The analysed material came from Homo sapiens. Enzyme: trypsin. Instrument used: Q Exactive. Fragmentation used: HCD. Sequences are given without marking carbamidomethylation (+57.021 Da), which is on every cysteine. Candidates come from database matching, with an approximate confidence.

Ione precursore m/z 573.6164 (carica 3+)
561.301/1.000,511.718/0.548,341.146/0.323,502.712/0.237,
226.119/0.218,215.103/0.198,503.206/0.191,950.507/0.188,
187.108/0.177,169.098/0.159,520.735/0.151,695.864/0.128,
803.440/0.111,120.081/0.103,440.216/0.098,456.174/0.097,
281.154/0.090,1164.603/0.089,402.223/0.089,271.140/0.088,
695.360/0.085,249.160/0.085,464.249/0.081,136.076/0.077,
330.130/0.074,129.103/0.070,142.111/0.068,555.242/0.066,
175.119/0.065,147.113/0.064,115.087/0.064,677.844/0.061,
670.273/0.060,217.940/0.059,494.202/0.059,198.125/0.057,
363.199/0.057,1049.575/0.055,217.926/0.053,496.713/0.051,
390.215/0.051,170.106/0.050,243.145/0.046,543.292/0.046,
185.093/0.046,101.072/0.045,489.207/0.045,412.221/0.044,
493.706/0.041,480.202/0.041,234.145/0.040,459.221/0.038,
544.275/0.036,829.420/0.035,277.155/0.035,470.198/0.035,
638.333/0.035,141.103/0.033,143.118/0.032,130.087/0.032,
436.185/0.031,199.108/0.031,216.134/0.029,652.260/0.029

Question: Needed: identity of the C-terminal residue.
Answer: R (arginine).

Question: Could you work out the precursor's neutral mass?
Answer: Taking the proton mass 1.00728 off the m/z and then multiplying by 3 gives 1717.827 Da.

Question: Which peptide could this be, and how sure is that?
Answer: {"VDDPQDVFK[GG]PTTSR": "almost certain"}

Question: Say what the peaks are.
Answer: 175.119 = y1, 363.199 = y3, 464.249 = y4, 561.301 = y5, 281.154 = y5 2+, 803.440 = y6, 402.223 = y6 2+, 950.507 = y7, 1049.575 = y8, 1164.603 = y9, 695.360 = y11 2+, 215.103 = b2, 330.130 = b3, 555.242 = b5, 670.273 = b6, 543.292 = y5-H2O, 544.275 = y5-NH3, 652.260 = b6-H2O, 187.108 = a2, 198.125 = int PQ-CO, 199.108 = int PT, 226.119 = int PQ, 341.146 = int DPQ, 390.215 = int FK[GG], 440.216 = int PQDV, 456.174 = int DDPQ, 829.420 = int PQDVFK[GG], 101.072 = immonium Q, 120.081 = immonium F, 695.864 = y11 2+ 13C